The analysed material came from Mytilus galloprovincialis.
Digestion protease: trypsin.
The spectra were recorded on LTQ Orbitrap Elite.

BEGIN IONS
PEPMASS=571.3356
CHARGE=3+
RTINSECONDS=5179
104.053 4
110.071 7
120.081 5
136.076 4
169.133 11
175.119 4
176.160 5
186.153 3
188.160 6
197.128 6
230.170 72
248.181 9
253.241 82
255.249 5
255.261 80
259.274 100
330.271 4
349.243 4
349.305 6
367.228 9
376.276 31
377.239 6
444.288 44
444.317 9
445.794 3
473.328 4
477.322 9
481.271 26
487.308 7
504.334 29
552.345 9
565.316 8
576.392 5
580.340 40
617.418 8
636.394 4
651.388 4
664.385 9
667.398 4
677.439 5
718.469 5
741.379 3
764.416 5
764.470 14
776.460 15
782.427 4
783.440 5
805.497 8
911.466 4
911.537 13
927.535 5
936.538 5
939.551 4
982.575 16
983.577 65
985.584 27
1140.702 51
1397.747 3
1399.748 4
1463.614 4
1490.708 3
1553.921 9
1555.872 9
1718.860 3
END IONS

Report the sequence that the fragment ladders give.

Precursor neutral mass is 1710.985 Da (m/z 571.3356, charge state 3+).

y series from the C-terminal end, starting value H2O + H+ (19.018):
y1 376.276: +357.258 = K(+229.16)
y2 504.334: +128.058 = Q
y3 617.418: +113.084 = L/I
y4 718.469: +101.051 = T
y5 805.497: +87.028 = S
y6 936.538: +131.041 = M
Intact peptide (MH+) less the final y ion: 775.45 = a stretch that the mass alone does not identify

Series: b; read from: N-terminus; start: a proton (1.007):
b1 367.228: +366.221 = H with the terminal +229.16
b2 481.271: +114.043 = N
b3 580.340: +99.069 = V
b5 776.460: +196.120 = a gap, perhaps P + V

From these steps alone: [+229.1629]-HNV{196.120}MSTLQK[+229.1629]. Any L could be I.

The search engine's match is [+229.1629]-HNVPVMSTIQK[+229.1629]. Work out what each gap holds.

- PV: calculated 196.121, observed 196.120
The peptide's calculated mass is 1710.986 Da.

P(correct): 99%
Explained peaks: 104.05 [M immonium]; 110.07 [H immonium]; 230.17 [whole tag]; 367.23 [b1]; 376.28 [y1]; 481.27 [b2]; 487.31 [y2-NH3]; 504.33 [y2]; 552.35 [a3]; 580.34 [b3]; 617.42 [y3]; 664.39 [y10-H2O++]; 718.47 [y4]; 776.46 [b5]; 805.50 [y5]; 936.54 [y6]